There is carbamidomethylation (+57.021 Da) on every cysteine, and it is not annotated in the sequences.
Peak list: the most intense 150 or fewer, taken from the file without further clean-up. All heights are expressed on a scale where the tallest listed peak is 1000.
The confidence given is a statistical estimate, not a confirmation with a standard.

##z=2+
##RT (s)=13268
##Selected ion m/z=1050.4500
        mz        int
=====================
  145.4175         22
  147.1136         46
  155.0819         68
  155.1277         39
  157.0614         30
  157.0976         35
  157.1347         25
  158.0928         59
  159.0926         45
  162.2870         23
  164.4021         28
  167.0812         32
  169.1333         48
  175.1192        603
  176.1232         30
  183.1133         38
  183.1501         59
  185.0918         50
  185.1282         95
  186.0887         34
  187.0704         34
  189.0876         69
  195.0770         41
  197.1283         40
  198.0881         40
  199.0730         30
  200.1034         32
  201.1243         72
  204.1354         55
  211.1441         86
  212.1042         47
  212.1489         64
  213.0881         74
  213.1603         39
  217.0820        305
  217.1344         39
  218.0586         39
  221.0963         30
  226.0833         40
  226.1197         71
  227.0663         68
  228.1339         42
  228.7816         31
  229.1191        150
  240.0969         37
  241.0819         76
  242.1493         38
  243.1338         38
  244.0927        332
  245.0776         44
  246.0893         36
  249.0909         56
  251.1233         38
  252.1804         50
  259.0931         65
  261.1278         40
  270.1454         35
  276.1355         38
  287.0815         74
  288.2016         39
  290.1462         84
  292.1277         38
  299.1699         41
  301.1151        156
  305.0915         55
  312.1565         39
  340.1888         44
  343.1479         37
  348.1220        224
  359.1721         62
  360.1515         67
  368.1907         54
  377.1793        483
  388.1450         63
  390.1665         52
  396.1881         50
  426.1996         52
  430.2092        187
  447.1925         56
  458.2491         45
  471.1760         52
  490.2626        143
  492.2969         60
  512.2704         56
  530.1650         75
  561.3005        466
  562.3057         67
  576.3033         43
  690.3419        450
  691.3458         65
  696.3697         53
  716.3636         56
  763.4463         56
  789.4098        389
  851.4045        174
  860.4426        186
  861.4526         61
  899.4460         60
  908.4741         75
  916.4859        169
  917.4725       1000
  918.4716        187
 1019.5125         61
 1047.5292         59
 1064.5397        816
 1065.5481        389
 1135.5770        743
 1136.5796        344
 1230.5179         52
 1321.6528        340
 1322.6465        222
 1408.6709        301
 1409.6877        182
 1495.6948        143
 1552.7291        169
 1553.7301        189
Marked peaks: 917.4725 is y9 | 1064.5397 is y10 | 1135.5770 is y11 | 175.1192 is y1 | 377.1793 is y3 | 561.3005 is y5 | 690.3419 is y6 | 789.4098 is y7 | 1065.5481 is y10 M+1 | 1136.5796 is y11 M+1 | 1321.6528 is y12 | 1322.6465 is y12 M+1 | 918.4716 is y9 M+1 | 860.4426 is y8 | 229.1191 is internal VE | 490.2626 is y4 | 185.1282 is internal AI | 290.1462 is y2 | 287.0815 is internal GSC-H2O | 201.1243 is internal IS | 360.1515 is y3-NH3 | 562.3057 is y5 M+1 | 691.3458 is y6 M+1 | 359.1721 is y3-H2O | 861.4526 is y8 M+1 | 158.0928 is y1-NH3 | 305.0915 is internal GSC | 159.0926 is W immonium | 228.1339 is internal GAV | 218.0586 is internal CG | 183.1133 is internal IS-H2O | 276.1355 is internal AFG | 200.1034 is a2 | 176.1232 is y1 M+1 | 157.1347 is internal AI-CO
Best match: [Acetyl]-QGSCGSCWAFGAVEAISDR - firm
PTMs: acetylation on the N-terminus; Calculated monoisotopic mass: 2098.8837 Da; Share of listed intensity explained: 58%; Bond coverage: 12 of 18; Protein: Cathepsin B (CTSB, P07858); Organism: Homo sapiens; Precursor neutral mass: 2098.885 Da; Order not shown by the fragments: Q1-C7

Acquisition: organism=Homo sapiens. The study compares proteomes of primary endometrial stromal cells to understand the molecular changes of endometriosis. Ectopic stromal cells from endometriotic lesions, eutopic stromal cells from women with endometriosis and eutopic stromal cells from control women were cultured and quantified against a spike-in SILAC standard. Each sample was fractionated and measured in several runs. Experimental condition: material: eutopic endometrial stromal cells; method: SILAC spike-in standard, Q Exactive LC-MS/MS. Precursor fragmentation: HCD.